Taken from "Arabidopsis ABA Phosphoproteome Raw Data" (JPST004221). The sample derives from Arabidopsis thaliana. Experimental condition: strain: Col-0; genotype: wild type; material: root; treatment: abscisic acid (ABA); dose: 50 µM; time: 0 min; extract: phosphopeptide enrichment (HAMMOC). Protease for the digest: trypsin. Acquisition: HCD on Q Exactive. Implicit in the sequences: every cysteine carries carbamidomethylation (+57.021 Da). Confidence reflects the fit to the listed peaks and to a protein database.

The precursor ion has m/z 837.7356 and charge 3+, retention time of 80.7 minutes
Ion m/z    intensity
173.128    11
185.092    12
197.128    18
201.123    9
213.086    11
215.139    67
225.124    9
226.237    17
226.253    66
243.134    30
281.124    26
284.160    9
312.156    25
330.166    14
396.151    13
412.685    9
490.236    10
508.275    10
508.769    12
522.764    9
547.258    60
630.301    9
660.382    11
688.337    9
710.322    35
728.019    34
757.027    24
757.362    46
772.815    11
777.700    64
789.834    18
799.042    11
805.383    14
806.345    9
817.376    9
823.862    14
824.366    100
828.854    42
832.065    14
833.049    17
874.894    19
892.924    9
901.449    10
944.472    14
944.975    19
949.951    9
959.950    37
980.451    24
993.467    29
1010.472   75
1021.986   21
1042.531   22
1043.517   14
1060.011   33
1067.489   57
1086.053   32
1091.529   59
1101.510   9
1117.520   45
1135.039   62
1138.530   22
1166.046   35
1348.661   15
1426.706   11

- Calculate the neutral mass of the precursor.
  With 1.00728 as the proton mass, (m/z − 1.00728) × 3 = 2510.185 Da.

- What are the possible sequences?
  EISPVSNIRS[Phospho]PLASGVNYGGGSNR (confidence 0.98)

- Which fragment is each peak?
  173.128 internal IS-CO; 185.092 internal SP; 197.128 internal PV; 201.123 internal IS; 215.139 a2; 225.124 b2-H2O; 243.134 b2; 284.160 internal SPV; 312.156 b3-H2O; 330.166 b3; 412.685 y8²⁺; 490.236 y5; 508.275 b5-H2O; 547.258 y6; 710.322 y7; 728.019 y21³⁺; 757.027 y22³⁺; 757.362 y22³⁺ 13C; 806.345 y8-H2O; 824.366 y8; 832.065 parent-NH3³⁺; 892.924 y17²⁺; 901.449 b17²⁺; 944.472 y19-H3PO4²⁺; 944.975 y19-H3PO4²⁺ 13C; 949.951 y18²⁺; 980.451 y10; 993.467 y19²⁺; 1042.531 y21-H3PO4²⁺; 1067.489 y11; 1086.053 y22-H3PO4²⁺; 1091.529 y21²⁺; 1135.039 y22²⁺; 1138.530 y12; 1348.661 y14; 1426.706 b13-H2O